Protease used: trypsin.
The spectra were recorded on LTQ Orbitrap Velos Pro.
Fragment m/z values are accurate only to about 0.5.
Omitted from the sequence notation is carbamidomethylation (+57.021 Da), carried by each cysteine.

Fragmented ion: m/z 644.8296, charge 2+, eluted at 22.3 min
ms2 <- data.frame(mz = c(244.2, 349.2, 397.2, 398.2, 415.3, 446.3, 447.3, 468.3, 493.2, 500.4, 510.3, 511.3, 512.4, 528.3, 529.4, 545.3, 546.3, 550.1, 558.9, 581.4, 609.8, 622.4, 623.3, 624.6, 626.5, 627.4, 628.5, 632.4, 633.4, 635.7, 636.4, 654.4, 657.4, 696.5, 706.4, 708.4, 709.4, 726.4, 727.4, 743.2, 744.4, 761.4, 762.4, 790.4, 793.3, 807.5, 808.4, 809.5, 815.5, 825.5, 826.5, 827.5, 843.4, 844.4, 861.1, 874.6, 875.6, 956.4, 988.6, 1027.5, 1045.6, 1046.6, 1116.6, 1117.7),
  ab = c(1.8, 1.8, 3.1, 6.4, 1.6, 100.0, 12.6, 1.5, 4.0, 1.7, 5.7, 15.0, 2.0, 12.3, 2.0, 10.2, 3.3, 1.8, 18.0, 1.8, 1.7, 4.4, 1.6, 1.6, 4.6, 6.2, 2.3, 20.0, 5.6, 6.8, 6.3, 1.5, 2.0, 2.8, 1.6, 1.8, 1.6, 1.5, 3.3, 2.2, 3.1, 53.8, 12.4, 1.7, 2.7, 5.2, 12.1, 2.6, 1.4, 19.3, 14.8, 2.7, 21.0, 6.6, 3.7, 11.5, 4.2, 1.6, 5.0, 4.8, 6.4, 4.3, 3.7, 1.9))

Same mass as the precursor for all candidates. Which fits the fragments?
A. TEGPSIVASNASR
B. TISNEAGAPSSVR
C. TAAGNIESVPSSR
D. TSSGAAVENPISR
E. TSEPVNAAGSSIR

C, namely TAAGNIESVPSSR.

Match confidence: very strong, 99%
Peaks accounted for: 349.2 = y3, 397.2 = b5-H2O, 398.2 = b5-NH3, 446.3 = y4, 447.3 = y4 M+1, 510.3 = b6-H2O, 511.3 = b6-NH3, 512.4 = b6-NH3 M+1, 528.3 = b6, 529.4 = b6 M+1, 545.3 = y5, 546.3 = y5 M+1, 558.9 = y11^2+, 632.4 = y6, 633.4 = y6 M+1, 657.4 = b7, 726.4 = b8-H2O, 727.4 = b8-NH3, 761.4 = y7, 762.4 = y7 M+1, 825.5 = b9-H2O, 843.4 = b9, 844.4 = b9 M+1, 874.6 = y8, 875.6 = y8 M+1, 988.6 = y9, 1045.6 = y10, 1046.6 = y10 M+1, 1116.6 = y11, 1117.7 = y11 M+1